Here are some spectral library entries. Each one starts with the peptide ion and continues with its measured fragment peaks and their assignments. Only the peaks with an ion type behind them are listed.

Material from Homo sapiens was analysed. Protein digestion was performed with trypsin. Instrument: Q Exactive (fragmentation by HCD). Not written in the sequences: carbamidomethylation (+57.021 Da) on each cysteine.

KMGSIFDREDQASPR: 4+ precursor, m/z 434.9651
101.071;12 (imm Q)
102.055;36 (imm E)
120.081;100 (imm F)
175.119;31 (y1)
255.145;15 (y2-NH3)
272.171;36 (y2)
359.203;30 (y3)
386.185;14 (b4-H2O)
404.195;14 (b4)
430.240;27 (y4)
479.739;10 (y8²⁺)
516.205;14 (int DRED)
517.280;16 (b5)
528.739;17 (y9-NH3²⁺)
537.251;28 (y9²⁺)
541.272;19 (y5-NH3)
558.298;9 (y5)
590.276;19 (b10²⁺)
602.273;17 (y10-NH3²⁺)
610.785;35 (y10²⁺)
Assignment confidence: 99%

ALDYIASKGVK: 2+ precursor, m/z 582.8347
129.102;71 (y1-H2O)
130.086;24 (y1-NH3)
131.081;7 (int AS-CO)
136.076;100 (imm Y)
147.113;58 (y1)
157.133;60 (a2)
159.076;8 (int AS)
185.128;26 (b2)
229.118;6 (int LD)
249.159;14 (int YI-CO)
251.102;11 (int DY-CO)
277.154;5 (int YI)
279.097;7 (int DY)
300.155;30 (b3)
303.203;7 (y3)
392.181;6 (int LDY)
435.223;14 (a4)
463.219;9 (b4)
490.774;11 (y9²⁺)
518.335;10 (y5)
547.315;6 (y10²⁺)
589.366;46 (y6)
702.449;34 (y7)
865.511;25 (y8)
980.540;54 (y9)
Assignment confidence: 99%

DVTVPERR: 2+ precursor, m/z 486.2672
112.087;11 (imm R-NH3)
173.128;25 (int VT-CO)
175.119;75 (y1)
187.108;89 (a2)
201.123;10 (int VT)
215.103;50 (b2)
227.103;14 (int PE)
270.648;12 (y4-NH3²⁺)
279.161;41 (y4²⁺)
298.139;64 (b3-H2O)
313.210;10 (y2-H2O)
316.150;58 (b3)
328.695;16 (y5²⁺)
331.220;43 (y2)
379.219;30 (y6²⁺)
383.203;13 (int PER)
397.207;20 (b4-H2O)
428.753;99 (y7²⁺)
477.261;12 (parent-H2O²⁺)
477.753;8 (parent-NH3²⁺)
540.288;72 (y4-NH3)
557.315;100 (y4)
639.354;12 (y5-NH3)
656.382;14 (y5)
740.403;33 (y6-NH3)
757.430;25 (y6)
Assignment confidence: 99%

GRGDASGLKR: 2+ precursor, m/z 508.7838
112.087;4 (imm R-NH3)
158.092;6 (y1-NH3)
175.119;100 (y1)
197.103;25 (b2-NH3)
214.130;12 (b2)
286.186;6 (y2-NH3)
369.151;2 (b4-NH3)
386.178;38 (b4)
393.217;2 (y8-H2O²⁺)
402.221;7 (y8²⁺)
471.758;12 (y9-NH3²⁺)
473.319;7 (y4)
499.778;26 (parent-H2O²⁺)
500.270;84 (parent-NH3²⁺)
560.351;10 (y5)
601.269;9 (b7)
614.362;2 (y6-NH3)
631.387;44 (y6)
686.356;14 (a8)
714.351;24 (b8)
746.410;5 (y7)
785.423;5 (y8-H2O)
786.409;3 (y8-NH3)
803.435;42 (y8)
824.437;2 (b9-H2O)
842.446;88 (b9)
Assignment confidence: 99%